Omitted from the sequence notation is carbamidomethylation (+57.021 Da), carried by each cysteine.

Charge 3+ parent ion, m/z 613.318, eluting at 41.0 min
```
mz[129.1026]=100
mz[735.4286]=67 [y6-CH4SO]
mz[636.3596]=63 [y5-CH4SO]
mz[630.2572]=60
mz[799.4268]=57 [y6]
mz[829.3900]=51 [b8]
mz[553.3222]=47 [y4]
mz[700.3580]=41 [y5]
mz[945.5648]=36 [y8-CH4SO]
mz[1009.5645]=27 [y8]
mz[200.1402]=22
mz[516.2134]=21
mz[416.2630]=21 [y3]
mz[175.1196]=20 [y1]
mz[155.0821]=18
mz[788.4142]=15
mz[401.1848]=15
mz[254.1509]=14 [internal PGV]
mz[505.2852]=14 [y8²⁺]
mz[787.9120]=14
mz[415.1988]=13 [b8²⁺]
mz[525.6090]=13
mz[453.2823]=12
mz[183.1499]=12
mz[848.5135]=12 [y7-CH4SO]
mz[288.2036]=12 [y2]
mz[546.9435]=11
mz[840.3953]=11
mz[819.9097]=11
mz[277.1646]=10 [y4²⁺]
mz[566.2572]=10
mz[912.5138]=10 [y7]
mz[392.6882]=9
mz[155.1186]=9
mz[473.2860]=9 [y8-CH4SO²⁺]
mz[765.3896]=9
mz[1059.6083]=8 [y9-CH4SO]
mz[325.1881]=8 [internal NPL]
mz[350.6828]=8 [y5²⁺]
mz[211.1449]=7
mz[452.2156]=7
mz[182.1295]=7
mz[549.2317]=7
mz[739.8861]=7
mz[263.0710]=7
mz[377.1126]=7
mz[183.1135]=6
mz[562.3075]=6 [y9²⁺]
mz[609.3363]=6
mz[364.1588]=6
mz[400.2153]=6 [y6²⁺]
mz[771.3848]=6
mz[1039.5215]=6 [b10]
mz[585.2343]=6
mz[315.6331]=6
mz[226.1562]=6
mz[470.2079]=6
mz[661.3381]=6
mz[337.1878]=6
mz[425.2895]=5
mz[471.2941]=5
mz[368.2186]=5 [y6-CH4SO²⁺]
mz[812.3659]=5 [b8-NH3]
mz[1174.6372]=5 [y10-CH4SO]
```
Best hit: KSPGVMDNPLVM(ox)HQLR (prob. 99%)
PTMs: oxidation on M12
Formula: C78H132N24O23S2
Share of listed intensity explained: 54%
From protein: Myosin-7 (MYH7, P12883)
Position in protein: 679-694
Observed mass: 1836.932 Da

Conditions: Source species: Homo sapiens. Recorded for this sample: clinical group: histologically normal; time: fetal; material: heart; extract: basic reversed-phase peptide fractionation; method: basic reversed-phase fractionation, LTQ Orbitrap Elite; fraction: 23. The data were collected using HCD fragmentation.